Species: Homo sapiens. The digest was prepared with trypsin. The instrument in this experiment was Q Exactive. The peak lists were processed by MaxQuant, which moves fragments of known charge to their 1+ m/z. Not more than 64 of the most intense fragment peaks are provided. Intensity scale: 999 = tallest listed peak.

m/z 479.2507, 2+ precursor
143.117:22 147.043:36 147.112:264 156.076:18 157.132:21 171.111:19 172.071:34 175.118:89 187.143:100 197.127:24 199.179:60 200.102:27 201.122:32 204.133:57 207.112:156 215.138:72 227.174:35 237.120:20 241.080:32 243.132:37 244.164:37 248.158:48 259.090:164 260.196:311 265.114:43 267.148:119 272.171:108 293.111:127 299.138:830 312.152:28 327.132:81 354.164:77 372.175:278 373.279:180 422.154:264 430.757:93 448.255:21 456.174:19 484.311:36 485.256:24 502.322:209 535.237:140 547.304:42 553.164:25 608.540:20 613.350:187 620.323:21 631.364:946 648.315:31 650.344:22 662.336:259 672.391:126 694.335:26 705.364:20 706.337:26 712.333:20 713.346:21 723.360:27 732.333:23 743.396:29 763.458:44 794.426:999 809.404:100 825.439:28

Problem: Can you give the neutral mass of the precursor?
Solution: It is 956.487 Da, since (m/z − 1.00728) × 2 gives that value.

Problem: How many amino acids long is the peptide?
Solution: The peptide is 7 residues long.

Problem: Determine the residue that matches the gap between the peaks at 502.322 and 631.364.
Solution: Between the peaks lies a gap of 129.042, matching glutamate (E), for which the residue mass is 129.043.

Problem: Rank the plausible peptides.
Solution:
- YYEELLK	99%

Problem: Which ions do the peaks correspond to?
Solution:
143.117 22 ?
147.043 36 ?
147.112 264 y1
156.076 18 ?
157.132 21 ?
171.111 19 ?
172.071 34 ?
175.118 89 ?
187.143 100 ?
197.127 24 ?
199.179 60 int LL-28
200.102 27 ?
201.122 32 ?
204.133 57 ?
207.112 156 ?
215.138 72 int EL-28
227.174 35 int LL
237.120 20 ?
241.080 32 int EE-18
243.132 37 int EL
244.164 37 ?
248.158 48 ?
259.090 164 int EE
260.196 311 y2
265.114 43 ?
267.148 119 ?
272.171 108 ?
293.111 127 int YE
299.138 830 a2
312.152 28 ?
327.132 81 b2
354.164 77 int EEL-18
372.175 278 int EEL
373.279 180 y3
422.154 264 int YEE
430.757 93 ?
448.255 21 ?
456.174 19 b3
484.311 36 y4-18
485.256 24 int EELL
502.322 209 y4
535.237 140 int YEEL
547.304 42 ?
553.164 25 ?
608.540 20 ?
613.350 187 y5-18
620.323 21 ?
631.364 946 y5
648.315 31 ?
650.344 22 ?
662.336 259 ?
672.391 126 ?
694.335 26 ?
705.364 20 ?
706.337 26 ?
712.333 20 ?
713.346 21 ?
723.360 27 ?
732.333 23 ?
743.396 29 ?
763.458 44 ?
794.426 999 y6
809.404 100 ?
825.439 28 ?